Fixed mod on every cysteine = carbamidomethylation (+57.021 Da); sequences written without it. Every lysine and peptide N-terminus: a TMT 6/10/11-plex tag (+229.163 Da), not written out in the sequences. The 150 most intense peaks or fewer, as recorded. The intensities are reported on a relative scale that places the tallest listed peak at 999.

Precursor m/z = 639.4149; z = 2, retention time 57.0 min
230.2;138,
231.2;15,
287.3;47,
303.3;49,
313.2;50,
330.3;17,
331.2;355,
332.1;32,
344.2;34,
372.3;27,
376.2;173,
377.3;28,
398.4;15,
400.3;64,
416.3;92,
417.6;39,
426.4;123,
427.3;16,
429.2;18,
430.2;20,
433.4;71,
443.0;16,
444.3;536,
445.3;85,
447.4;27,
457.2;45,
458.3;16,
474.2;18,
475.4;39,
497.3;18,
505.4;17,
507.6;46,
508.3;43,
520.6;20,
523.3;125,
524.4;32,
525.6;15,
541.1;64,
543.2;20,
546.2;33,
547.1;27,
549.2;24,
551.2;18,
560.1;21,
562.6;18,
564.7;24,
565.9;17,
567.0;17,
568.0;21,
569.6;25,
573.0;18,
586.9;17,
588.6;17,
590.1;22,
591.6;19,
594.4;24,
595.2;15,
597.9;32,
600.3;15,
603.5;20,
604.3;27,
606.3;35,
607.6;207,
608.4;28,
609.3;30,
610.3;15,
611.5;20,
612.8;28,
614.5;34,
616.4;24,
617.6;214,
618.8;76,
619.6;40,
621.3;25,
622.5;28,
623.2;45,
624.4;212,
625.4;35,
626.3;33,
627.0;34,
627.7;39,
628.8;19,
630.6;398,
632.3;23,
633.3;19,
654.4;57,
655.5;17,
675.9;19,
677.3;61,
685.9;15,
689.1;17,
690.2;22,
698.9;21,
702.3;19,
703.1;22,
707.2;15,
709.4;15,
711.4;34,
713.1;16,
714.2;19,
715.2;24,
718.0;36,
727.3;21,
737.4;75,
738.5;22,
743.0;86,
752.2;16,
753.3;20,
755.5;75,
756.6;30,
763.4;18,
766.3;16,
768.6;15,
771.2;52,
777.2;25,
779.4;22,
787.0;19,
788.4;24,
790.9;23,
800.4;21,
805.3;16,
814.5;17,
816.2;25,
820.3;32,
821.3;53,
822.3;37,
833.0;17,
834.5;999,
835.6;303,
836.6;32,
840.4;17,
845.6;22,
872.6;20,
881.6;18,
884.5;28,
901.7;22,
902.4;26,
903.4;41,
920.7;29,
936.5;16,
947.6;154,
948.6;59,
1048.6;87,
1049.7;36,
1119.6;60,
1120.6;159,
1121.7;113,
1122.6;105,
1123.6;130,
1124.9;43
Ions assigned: y1 at 376.2; y3 at 624.4; y5 at 834.5; y6 at 947.6; b1 at 331.2; b2 at 444.3; b4 at 654.4; b5 at 755.5; y3-H2O at 606.3; b2-H2O at 426.4; b6-H2O at 884.5; a2 at 416.3; y2 or b3-H2O at 523.3; p-H2O++ at 630.6; y1 isotope at 377.3; b2-H2O isotope at 427.3; b2 isotope at 445.3; y3 isotope at 625.4; b4 isotope at 655.5; b5 isotope at 756.6; y5 isotope at 835.6; y6 isotope at 948.6
Peptide call: TIPLTFK
Estimated probability: 50%
Other possibilities: TLPITFK (50%)
The I/L forms fit the peaks equally well.

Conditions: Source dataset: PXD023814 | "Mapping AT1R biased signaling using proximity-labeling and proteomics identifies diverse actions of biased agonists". The origin of the sample is Homo sapiens. The sample: material: cells (streptavidin-enriched proximity-labeled proteins); genotype: doxycycline-inducible AT1R-APEX overexpression; extract: biotin-streptavidin enrichment; method: TMT multiplexed labeling, Orbitrap. Digestion protease: trypsin. Tandem mass spectra were obtained by CID. Low-resolution MS/MS; allow 0.5 m/z on fragment masses.